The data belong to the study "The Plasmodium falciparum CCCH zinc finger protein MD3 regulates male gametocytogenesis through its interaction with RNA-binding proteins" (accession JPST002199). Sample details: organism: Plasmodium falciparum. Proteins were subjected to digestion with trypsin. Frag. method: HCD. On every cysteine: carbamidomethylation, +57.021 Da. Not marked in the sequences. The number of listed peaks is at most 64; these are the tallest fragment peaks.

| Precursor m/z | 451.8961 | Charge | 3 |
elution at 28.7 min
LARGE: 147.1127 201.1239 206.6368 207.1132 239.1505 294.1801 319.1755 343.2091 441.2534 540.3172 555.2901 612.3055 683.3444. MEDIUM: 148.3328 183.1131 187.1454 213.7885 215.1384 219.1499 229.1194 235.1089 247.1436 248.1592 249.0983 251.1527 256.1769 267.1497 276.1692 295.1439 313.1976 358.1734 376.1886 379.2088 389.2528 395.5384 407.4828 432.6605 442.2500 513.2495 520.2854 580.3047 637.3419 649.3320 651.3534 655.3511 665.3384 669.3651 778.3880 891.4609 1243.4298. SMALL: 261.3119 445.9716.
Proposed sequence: VESFLEEMNKK, probability 0.99
Modifications: none; Formula: C59H96N14O20S; Monoisotopic mass: 1352.6646 Da; Bond coverage: 7 of 10; Neutral mass: 1352.666 Da
Peak labels: 147.11: y1; 201.12: a2; 229.12: b2; 891.46: y7; 778.39: y6; 649.33: y5; 520.29: y4; 389.25: y3
Probable second peptide in the scan: VRSPDGAEVFFK, 3+, precursor 451.24. Ions: 256.18: b2; 294.18: y2; 343.21: b3; 441.25: y3; 540.32: y4; 555.29: b5; 669.37: y5; 683.34: b7